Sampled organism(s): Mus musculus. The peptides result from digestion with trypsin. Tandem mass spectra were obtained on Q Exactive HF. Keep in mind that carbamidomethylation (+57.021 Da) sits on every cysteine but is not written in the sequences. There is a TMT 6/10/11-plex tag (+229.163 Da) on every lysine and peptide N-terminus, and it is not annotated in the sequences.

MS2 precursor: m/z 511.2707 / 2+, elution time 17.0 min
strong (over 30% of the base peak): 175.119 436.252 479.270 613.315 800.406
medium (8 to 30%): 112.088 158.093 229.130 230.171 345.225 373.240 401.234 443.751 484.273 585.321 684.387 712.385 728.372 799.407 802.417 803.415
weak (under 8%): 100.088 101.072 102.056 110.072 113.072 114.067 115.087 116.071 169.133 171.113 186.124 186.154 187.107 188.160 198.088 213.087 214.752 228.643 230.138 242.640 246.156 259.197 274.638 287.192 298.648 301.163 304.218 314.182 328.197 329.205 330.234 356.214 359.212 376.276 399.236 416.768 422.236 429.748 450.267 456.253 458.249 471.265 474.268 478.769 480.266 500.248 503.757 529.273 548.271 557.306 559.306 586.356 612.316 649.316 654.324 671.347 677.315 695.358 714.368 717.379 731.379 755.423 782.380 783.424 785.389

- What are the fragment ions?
  precursor-CH4SO^2: 479.270
y1: 175.119
b4-CH4SO: 613.315
a2: 373.240
b5-CH4SO: 712.385
tag ion: 230.171
y1-NH3: 158.093
y3: 345.225
b3-CH4SO: 484.273
b2: 401.234
y2-NH3: 229.130
Imm-R-NH3: 112.088
y4: 474.268
y4-H2O: 456.253
b4: 677.315
Imm-E: 102.056
b1: 287.192
y2: 246.156
b6-CH4SO: 783.424
b3: 548.271
y5-CH4SO: 557.306
a1: 259.197
y3-NH3: 328.197
y6-CH4SO: 671.347
a4: 649.316

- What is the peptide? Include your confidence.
  GNM(ox)EVAR
Posterior probability: 99%
Next best: none close

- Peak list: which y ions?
  y1, y2, y3 and y4.

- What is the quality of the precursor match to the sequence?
  Error in ppm: +4.2 (calculated m/z 511.2685).